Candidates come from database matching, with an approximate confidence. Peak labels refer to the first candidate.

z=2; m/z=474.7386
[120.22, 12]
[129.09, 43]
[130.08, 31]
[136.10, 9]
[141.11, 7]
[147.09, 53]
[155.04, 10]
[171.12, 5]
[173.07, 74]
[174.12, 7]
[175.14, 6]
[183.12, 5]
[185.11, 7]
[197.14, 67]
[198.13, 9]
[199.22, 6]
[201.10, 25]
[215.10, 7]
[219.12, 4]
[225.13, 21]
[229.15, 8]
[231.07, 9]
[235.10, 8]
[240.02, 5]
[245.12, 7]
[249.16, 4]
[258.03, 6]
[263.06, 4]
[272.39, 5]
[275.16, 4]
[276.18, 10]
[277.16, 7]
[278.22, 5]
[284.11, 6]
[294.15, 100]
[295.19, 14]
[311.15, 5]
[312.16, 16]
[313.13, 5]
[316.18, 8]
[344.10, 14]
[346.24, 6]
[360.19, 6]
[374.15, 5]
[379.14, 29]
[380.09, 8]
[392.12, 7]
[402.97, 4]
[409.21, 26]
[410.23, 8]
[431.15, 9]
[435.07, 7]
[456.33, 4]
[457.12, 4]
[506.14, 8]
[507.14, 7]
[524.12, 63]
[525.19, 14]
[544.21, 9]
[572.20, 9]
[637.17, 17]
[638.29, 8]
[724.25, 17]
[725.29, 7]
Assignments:
mz,ion
147.09,y_1
294.15,y_2
409.21,y_3
524.12,y_4
724.25,y_6
225.13,b_2
312.16,b_3
129.09,y_1-H2O
276.18,y_2-H2O
392.12,y_3-NH3
197.14,a_2
284.11,a_3
637.17,y_5 or b_6-H2O
410.23,y_3 isotope
525.19,y_4 isotope
725.29,y_6 isotope
Top hit: [-18.0106]-ELSLDDFK
Confidence in the match: near certain
Close rivals: none
PTMs: dehydration on the N-terminus
Explained intensity: 50%
Backbone bonds with an ion: 6 of 7
Taxon: Mus musculus
Order not fixed by the main ion series: E1-L2

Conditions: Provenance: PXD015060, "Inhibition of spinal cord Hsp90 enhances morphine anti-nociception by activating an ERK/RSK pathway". This sample is of Mus musculus origin. Experimental condition: material: spinal cord lysate; extract: SDS-PAGE gel slice, in-gel trypsin digest. Spectra were acquired on Orbitrap Fusion Lumos. MS2 resolution: low (0.5 m/z tolerance).